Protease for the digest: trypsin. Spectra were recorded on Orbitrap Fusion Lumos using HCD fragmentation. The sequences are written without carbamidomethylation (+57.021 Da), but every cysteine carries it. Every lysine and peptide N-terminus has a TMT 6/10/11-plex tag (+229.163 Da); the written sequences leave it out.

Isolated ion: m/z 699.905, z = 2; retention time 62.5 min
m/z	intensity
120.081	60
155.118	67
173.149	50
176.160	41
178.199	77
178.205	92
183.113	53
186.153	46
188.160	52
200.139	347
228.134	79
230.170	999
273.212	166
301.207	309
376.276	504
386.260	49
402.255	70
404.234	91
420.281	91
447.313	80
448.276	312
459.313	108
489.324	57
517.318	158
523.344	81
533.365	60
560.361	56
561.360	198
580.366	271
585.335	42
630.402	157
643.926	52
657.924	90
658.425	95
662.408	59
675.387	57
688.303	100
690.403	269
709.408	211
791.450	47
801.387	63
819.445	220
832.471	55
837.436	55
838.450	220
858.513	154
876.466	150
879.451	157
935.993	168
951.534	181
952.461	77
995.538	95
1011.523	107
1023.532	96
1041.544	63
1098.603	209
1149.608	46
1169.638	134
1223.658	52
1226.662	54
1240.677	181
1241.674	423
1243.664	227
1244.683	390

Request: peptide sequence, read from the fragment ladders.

For the precursor at m/z 699.905 in charge state 2+, the neutral mass is 1397.795 Da.

y series from the C-terminal end, starting value H2O + H+ (19.018):
y1 376.276: +357.258 = K(+229.16)
y2 523.344: +147.068 = F
y3 580.366: +57.022 = G
y4 709.408: +129.042 = E
y5 838.450: +129.042 = E
y6 951.534: +113.084 = L/I
y7 1098.603: +147.069 = F
Whole peptide (MH+) minus the last y ion: 300.20 = A with the terminal +229.16

b ladder as read from the N-terminus, with a proton (1.007) as the base:
b1 301.207: +300.200 = A with the terminal +229.16
b2 448.276: +147.069 = F
b3 561.360: +113.084 = L/I
b4 690.403: +129.043 = E
b5 819.445: +129.042 = E
b6 876.466: +57.021 = G
b7 1023.532: +147.066 = F
Last b -> MH+ - H2O (whole peptide): 357.26 = K(+229.16)

Peptide: AFLEEGFK | calculated mass: 1397.796 Da. The mass differences alone cannot distinguish L from I.

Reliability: 99%
Fragment annotation: cleaved tag (230.170), y1 (376.276), b2 (448.276), b1 (301.207), y3 (580.366), b4 (690.403), b5 (819.445), y5 (838.450), y4 (709.408), y7 (1098.603), b3 (561.360), y6 (951.534), a1 (273.212), b6 (876.466), b7 (1023.532), a7 (995.538), a2 (420.281), y2 (523.344), a3 (533.365), imm F (120.081), a4 (662.408), a5 (791.450)